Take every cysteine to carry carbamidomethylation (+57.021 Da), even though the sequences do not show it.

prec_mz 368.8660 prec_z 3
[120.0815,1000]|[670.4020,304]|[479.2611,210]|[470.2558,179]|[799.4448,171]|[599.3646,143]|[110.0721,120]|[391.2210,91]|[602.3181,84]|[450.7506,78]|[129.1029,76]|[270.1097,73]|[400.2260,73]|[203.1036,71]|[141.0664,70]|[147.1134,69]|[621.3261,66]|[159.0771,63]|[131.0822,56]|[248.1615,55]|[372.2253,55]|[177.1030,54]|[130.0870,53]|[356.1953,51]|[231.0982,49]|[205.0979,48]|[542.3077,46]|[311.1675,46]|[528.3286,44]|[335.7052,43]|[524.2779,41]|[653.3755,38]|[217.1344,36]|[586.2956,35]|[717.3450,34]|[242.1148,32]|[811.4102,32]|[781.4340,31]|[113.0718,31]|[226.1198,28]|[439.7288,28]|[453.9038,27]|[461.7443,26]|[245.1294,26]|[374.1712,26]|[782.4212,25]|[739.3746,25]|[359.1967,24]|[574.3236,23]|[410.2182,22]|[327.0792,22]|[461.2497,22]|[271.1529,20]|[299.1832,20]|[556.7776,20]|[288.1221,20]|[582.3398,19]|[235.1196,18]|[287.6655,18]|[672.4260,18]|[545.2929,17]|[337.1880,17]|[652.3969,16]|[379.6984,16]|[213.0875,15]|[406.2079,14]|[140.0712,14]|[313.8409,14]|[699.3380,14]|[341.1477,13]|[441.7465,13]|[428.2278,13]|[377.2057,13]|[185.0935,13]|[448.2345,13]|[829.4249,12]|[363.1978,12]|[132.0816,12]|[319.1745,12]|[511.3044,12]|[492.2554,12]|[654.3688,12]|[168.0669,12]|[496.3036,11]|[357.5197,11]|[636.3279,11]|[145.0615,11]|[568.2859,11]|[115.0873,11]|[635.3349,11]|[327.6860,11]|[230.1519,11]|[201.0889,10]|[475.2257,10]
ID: FGTEAARPQK
Est. probability: 0.99
PTMs: none
Error: +3.4 ppm
Matched intensity: 70%
Bonds covered: 8 of 9
Source protein: Sclerostin (SOST, Q9BQB4)
Species: Homo sapiens
Neutral mass: 1103.576 Da
Marked peaks: 147.1134 [y1] | 372.2253 [y3] | 528.3286 [y4] | 599.3646 [y5] | 670.4020 [y6] | 335.7052 [y6^2+] | 799.4448 [y7] | 400.2260 [y7^2+] | 450.7506 [y8^2+] | 479.2611 [y9^2+] | 205.0979 [b2] | 129.1029 [y1-H2O] | 130.0870 [y1-NH3] | 511.3044 [y4-NH3] | 582.3398 [y5-NH3] | 653.3755 [y6-NH3] | 781.4340 [y7-H2O] | 782.4212 [y7-NH3] | 391.2210 [y7-H2O^2+] | 441.7465 [y8-H2O^2+] | 470.2558 [y9-H2O^2+] | 177.1030 [a2] | 131.0822 [internal-GT-CO] | 141.0664 [internal-GT-H2O] | 159.0771 [internal-GT] | 201.0889 [internal-EA] | 203.1036 [internal-TE-CO] | 213.0875 [internal-TE-H2O] | 226.1198 [internal-PQ] | 231.0982 [internal-TE] | 270.1097 [internal-GTE-H2O] | 288.1221 [internal-GTE] | 299.1832 [internal-AAR] | 428.2278 [internal-EAAR] | 120.0815 [immonium F]

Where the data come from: The biological source of the sample is Homo sapiens. Dissociation method: HCD.